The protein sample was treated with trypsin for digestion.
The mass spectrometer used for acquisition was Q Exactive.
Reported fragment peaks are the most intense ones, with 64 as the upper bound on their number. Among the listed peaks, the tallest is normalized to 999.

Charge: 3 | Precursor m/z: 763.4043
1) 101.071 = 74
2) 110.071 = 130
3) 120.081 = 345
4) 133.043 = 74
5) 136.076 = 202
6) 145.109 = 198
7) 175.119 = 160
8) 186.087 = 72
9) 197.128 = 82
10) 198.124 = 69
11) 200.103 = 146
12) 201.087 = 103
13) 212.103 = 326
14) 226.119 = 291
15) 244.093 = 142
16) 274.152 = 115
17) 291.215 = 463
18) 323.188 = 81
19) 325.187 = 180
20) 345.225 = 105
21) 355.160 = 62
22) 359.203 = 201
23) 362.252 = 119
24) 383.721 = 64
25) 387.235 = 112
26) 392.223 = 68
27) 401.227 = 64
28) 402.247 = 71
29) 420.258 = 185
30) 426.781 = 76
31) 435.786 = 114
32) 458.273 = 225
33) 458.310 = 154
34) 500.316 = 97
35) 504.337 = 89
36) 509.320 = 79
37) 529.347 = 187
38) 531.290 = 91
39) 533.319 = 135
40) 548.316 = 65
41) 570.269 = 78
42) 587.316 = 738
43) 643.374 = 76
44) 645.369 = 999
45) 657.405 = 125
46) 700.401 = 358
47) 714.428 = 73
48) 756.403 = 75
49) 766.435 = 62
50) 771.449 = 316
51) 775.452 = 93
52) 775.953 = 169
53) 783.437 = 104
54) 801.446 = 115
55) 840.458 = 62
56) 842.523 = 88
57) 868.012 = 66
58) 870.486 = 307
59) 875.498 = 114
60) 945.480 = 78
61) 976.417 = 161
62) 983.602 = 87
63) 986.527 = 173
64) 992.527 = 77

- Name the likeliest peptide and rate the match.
  [+144.1021]-ELAELTGQIGFDPQPQEK[+144.1021]
Estimated probability: 99%

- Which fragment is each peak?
  101.071,Imm-Q
120.081,Imm-F
145.109,whole tag
186.087,internal GQ
198.124,internal PQ-CO
201.087,internal AE
226.119,internal PQ
274.152,b1
291.215,y1
323.188,y4^2
355.160,internal PQE
387.235,b2
402.247,y2-H2O
420.258,y2
458.273,b3
531.290,y3-NH3
548.316,y3
587.316,b4
645.369,y4
700.401,b5
756.403,y5-NH3
783.437,b6-H2O
801.446,b6
840.458,b7-H2O
870.486,y6
986.527,b8

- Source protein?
  Sperm-associated microtubule inner protein 4 (Spmip4, Q9D5Y0), residues 303 to 320.